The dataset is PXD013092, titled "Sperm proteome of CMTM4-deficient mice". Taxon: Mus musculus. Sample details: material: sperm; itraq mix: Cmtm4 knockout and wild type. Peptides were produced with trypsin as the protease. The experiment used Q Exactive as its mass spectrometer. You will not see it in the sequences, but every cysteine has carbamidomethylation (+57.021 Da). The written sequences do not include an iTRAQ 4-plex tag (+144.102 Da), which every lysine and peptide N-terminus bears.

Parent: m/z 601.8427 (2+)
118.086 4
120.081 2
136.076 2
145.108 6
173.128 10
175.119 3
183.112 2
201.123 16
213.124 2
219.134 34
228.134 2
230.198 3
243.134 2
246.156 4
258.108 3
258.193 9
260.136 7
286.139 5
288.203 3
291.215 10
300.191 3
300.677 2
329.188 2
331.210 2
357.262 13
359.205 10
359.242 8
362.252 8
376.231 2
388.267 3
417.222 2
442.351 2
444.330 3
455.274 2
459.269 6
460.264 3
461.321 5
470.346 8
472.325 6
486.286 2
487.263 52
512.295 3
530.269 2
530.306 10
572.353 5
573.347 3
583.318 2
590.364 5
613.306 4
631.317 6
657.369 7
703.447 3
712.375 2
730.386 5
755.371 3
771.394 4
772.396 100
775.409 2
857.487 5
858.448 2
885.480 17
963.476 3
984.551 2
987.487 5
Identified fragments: y1 at 118.086 | y2 at 219.134 | b1 at 260.136 | b2 at 359.205 | b3 at 487.263 | b5 at 657.369 | b6 at 772.396 | b7 at 885.480 | b8 at 984.551 | y2-18 at 201.123 | y3-18 at 300.191 | b4-17 at 583.318 | b6-17 at 755.371 | a2 at 331.210 | a3 at 459.269 | a7 at 857.487 | int(VQ) at 228.134 | int(IGD) at 286.139 | cleaved tag at 145.108
Peptide: DVQIGDIVTV
Match confidence: 99%
Not ruled out: none
Modifications: only the fixed ones; Calculated monoisotopic mass: 1201.6676 Da; Precursor mass error: +2.7 ppm; Cleavages seen: 8 of 9; Peptide ends: one end was not made by the enzyme; Order not fixed by the main ion series: I4-G5